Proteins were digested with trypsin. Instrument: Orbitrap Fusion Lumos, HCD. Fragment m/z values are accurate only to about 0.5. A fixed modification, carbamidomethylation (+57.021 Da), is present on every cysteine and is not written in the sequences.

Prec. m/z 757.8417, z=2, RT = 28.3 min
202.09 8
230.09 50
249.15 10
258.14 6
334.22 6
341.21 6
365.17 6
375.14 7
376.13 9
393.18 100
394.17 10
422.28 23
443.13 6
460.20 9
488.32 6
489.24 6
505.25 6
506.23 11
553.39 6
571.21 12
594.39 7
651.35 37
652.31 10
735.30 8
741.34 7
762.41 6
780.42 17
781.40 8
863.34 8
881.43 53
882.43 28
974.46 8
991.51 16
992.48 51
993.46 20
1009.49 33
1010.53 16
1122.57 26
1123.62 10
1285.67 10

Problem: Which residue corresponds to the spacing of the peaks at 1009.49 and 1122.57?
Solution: The gap amounts to 113.08; the matching residue is leucine or isoleucine (L/I) at residue mass 113.08.

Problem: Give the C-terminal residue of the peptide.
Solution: That is lysine (K).

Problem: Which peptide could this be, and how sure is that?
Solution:
1. NDYIQTEGGDFQK [99%]

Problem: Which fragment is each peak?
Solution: a2 = 202.09 | b2 = 230.09 | y2-NH3 = 258.14 | a3 = 365.17 | b3-H2O = 375.14 | b3-NH3 = 376.13 | b3 = 393.18 | b3 isotope = 394.17 | y3 = 422.28 | b4-H2O = 488.32 | b4-NH3 = 489.24 | y9^2+ = 505.25 | b4 = 506.23 | y5 = 594.39 | y6 = 651.35 | y6 isotope = 652.31 | b6 = 735.30 | y7-H2O = 762.41 | y7 = 780.42 | y7 isotope = 781.40 | y8-H2O = 863.34 | y8 = 881.43 | y8 isotope = 882.43 | y9-H2O = 991.51 | y9-NH3 = 992.48 | y9-NH3 isotope = 993.46 | y9 = 1009.49 | y9 isotope = 1010.53 | y10 = 1122.57 | y10 isotope = 1123.62 | y11 = 1285.67

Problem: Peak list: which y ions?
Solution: y3, y5, y6, y7, y8, y9, y10 and y11.

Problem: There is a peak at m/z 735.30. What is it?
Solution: The annotation at m/z 735.30 is b6, which stands for the first 6 residues (NDYIQT), charge 1+.